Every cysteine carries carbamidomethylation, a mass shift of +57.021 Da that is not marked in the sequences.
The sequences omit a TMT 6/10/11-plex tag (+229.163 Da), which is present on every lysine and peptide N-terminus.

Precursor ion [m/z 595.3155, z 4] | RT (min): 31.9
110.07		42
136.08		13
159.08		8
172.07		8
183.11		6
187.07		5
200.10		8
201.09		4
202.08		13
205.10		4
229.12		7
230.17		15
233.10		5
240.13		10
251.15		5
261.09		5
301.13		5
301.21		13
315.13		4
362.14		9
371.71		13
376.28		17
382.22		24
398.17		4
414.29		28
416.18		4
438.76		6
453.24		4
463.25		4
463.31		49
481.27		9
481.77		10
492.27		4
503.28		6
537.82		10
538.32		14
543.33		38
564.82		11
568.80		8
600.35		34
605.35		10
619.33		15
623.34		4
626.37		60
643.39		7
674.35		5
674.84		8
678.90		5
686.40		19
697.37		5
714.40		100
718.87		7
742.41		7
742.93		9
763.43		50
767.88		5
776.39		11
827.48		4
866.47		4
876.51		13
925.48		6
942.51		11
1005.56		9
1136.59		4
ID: ALEGNIDAQTMEIHYSK
P(correct): 99%
Also possible: none found
Mass error: -1.0 ppm; Bonds covered: 15 of 16; Cleavage: one end was not made by the enzyme; Residues the ladder does not order: A8-Q9
Peak annotations: 110.07 immonium H | 136.08 immonium Y | 159.08 internal EG-CO | 172.07 internal GN | 187.07 internal EG | 200.10 internal AQ | 205.10 internal TM-CO | 229.12 internal ID | 230.17 cleaved tag | 233.10 internal TM | 251.15 internal IH | 261.09 internal ME | 301.13 internal HY | 301.21 b1 | 315.13 internal DAQ | 362.14 internal TME | 376.28 y1 | 382.22 y4++ | 414.29 b2 | 416.18 internal DAQT | 438.76 y5++ | 463.31 y2 | 503.28 y6++ | 543.33 b3 | 568.80 y7++ | 600.35 b4 | 619.33 y8++ | 626.37 y3 | 674.35 y9-H2O++ | 674.84 y9-NH3++ | 686.40 a5 | 697.37 b5-NH3 | 714.40 b5 | 718.87 y10++ | 763.43 y4 | 767.88 y11-NH3++ | 776.39 y11++ | 827.48 b6 | 876.51 y5 | 925.48 b7-NH3 | 942.51 b7 | 1005.56 y6 | 1136.59 y7

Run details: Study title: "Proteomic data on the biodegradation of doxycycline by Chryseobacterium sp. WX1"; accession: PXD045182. The sample comes from Chryseobacterium sp. P567. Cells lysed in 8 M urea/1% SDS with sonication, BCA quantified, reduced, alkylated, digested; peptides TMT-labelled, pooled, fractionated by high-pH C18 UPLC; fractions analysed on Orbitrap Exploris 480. Experimental condition: strain: WX1; material: cells; time: 24 h; medium: doxycycline degradation medium. Enzymatic digestion was performed using trypsin. Spectra were acquired by HCD fragmentation; the instrument was Orbitrap Exploris 480.